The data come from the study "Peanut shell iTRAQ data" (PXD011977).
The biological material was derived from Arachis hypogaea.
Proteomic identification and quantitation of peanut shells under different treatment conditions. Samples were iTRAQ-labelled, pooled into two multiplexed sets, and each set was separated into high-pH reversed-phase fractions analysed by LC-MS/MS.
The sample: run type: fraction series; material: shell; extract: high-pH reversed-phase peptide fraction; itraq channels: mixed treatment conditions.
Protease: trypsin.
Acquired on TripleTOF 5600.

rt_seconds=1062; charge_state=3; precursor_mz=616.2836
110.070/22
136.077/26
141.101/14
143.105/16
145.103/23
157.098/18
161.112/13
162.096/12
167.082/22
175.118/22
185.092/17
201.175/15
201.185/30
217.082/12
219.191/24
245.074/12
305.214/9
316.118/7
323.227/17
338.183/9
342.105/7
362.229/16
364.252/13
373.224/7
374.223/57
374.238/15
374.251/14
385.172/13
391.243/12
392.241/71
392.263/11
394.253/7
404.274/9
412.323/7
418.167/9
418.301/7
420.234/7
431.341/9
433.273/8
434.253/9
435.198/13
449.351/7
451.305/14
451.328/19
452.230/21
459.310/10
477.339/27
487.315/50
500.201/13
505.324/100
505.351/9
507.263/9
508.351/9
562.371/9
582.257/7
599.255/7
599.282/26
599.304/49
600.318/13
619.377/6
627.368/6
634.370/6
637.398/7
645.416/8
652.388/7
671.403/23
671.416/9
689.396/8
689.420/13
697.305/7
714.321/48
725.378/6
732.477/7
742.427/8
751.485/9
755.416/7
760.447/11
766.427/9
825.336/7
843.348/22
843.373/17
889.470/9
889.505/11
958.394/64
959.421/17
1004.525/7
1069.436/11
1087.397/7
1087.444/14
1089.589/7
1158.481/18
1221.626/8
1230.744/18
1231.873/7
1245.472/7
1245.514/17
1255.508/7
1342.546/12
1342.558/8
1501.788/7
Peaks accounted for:
| m/z | ion |
|---|---|
| 175.118 | y1+ +R |
| 338.183 | y2+ +Y |
| 452.230 | y3+ +N |
| 599.304 | y4+ +F |
| 714.321 | y5+ +D |
| 843.373 | y6+ +E |
| 958.394 | y7+ +D |
| 1087.444 | y8+ +E |
| 1158.481 | y9+ +A |
| 1245.514 | y10+ +S |
| 1342.558 | y11+ +P |
| 392.241 | b1+ +(+304.21)-S |
| 505.324 | b2+ +I |
| 689.420 | b4+ +PS |
| 760.447 | b5+ +A |
| 889.505 | b6+ +E |
| 1004.525 | b7+ +D |
| 435.198 | y3-NH3+ |
| 582.257 | y4-NH3+ |
| 697.305 | y5-NH3+ |
| 1069.436 | y8-H2O+ |
| 487.315 | b2-H2O+ |
| 671.403 | b4-H2O+ |
| 742.427 | b5-H2O+ |
| 364.252 | a1+ |
| 477.339 | a2+ |
| 157.098 | int. PS-CO |
| 167.082 | int. PS-H2O |
| 185.092 | int. PS |
| 316.118 | int. AED |
| 385.172 | int. PSAE |
| 500.201 | int. PSAED |
| 136.077 | immonium Y |
| 305.214 | tag ion |
Best match: (+304.21)-SIPSAEDEDFNYR, confident, 99%
Modified residues: an iTRAQ 8-plex tag on the N-terminus
Formula: C73[13C]7H119N20[15N]O29
Theoretical neutral mass: 1845.8688 Da
Cleavages seen: 12 of 12
Precursor neutral mass: 1845.829 Da
Residues the ladder does not order: none